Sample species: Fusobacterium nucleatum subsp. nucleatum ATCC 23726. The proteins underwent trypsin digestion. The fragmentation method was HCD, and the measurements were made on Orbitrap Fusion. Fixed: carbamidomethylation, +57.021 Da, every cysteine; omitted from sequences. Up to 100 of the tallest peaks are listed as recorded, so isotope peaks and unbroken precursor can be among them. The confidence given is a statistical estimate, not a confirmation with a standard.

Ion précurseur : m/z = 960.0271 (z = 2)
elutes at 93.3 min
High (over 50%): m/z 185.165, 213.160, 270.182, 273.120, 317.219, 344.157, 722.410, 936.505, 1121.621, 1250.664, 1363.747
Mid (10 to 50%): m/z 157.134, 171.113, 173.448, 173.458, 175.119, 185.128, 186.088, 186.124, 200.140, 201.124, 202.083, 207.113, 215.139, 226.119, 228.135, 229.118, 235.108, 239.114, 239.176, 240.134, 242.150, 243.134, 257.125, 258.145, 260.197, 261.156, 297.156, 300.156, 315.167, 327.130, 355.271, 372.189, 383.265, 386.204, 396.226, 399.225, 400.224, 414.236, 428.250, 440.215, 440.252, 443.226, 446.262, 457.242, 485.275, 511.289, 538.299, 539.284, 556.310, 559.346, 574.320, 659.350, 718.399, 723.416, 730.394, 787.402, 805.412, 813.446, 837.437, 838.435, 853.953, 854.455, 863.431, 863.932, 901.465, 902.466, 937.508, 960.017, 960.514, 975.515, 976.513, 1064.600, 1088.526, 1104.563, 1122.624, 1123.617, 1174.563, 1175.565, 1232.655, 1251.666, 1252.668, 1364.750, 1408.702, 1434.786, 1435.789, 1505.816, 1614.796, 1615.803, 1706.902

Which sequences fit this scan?
VLSNAAIEGKVDYLEGLK
Chance of being right: 99%

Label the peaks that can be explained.
- y2+, 260.20
- y3+, 317.22
- y4+, 446.26
- y5+, 559.35
- y6+, 722.41
- y7+, 837.44
- y8+, 936.51
- y9+, 1064.60
- y10+, 1121.62
- y11+, 1250.66
- y12+, 1363.75
- y13+, 1434.79
- y14+, 1505.82
- y16+, 1706.90
- y16++, 853.95
- b2+, 213.16
- b4+, 414.24
- b5+, 485.28
- b6+, 556.31
- y4-H2O+, 428.25
- y11-H2O+, 1232.66
- b4-H2O+, 396.23
- b6-H2O+, 538.30
- b6-NH3+, 539.28
- a2+, 185.17
- internal AI-CO, 157.13
- internal GL, 171.11
- internal AI, 185.13
- internal NA, 186.09
- internal GK, 186.12
- internal LS, 201.12
- internal SN, 202.08
- internal IE-CO, 215.14
- internal IE, 243.13
- internal NAA, 257.13
- internal SNA, 273.12
- internal LSN-H2O, 297.16
- internal IEG, 300.16
- internal LSN, 315.17
- internal SNAA, 344.16
- internal LSNA, 386.20
- y6+ M+1, 723.42
- y7+ M+1, 838.44
- y16++ M+1, 854.46
- y8+ M+1, 937.51
- y10+ M+1, 1122.62
- y11+ M+1, 1251.67
- y11+ M+2, 1252.67
- y12+ M+1, 1364.75
- y13+ M+1, 1435.79

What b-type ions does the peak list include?
b2, b4, b5 and b6.

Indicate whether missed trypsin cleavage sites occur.
1, on the C-terminal side of K10.

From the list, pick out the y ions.
y2, y3, y4, y5, y6, y7, y8, y9, y10, y11, y12, y13, y14 and y16.